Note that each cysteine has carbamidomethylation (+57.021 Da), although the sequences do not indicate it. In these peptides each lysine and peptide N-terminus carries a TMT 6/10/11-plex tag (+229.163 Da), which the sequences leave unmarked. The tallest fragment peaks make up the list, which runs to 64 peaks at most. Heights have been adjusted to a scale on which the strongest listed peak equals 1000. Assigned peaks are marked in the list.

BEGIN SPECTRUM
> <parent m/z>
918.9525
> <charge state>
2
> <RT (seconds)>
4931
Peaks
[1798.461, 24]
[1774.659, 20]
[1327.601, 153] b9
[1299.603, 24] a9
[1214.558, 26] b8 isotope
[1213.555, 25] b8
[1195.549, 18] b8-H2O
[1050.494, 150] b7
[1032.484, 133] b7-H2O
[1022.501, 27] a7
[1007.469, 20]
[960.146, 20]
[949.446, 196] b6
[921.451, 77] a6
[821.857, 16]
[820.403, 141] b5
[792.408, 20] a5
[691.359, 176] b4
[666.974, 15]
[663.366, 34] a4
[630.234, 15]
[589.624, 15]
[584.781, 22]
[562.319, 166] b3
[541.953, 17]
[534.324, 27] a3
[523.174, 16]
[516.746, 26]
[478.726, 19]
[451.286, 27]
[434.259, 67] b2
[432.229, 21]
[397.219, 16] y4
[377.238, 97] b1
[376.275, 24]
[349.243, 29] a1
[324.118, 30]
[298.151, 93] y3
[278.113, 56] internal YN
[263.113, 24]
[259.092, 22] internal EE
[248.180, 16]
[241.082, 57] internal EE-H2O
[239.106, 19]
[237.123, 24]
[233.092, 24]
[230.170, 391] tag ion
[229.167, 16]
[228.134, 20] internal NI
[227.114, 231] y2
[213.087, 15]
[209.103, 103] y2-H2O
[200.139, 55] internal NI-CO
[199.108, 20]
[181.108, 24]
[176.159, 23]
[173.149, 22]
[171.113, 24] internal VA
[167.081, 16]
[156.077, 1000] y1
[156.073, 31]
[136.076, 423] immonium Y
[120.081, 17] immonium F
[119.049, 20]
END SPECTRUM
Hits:
1. FGQEEETYNIVAAH | confident
Formula: C79[13C]4H122N19[15N]O27; Error: +0.6 ppm; Intensity explained: 86%; Bonds covered: 13 of 13; Observed mass: 1835.890 Da; Residues whose order the peaks leave open: none

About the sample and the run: Digested with trypsin. Instrument used: Q Exactive. Fragmentation used: HCD.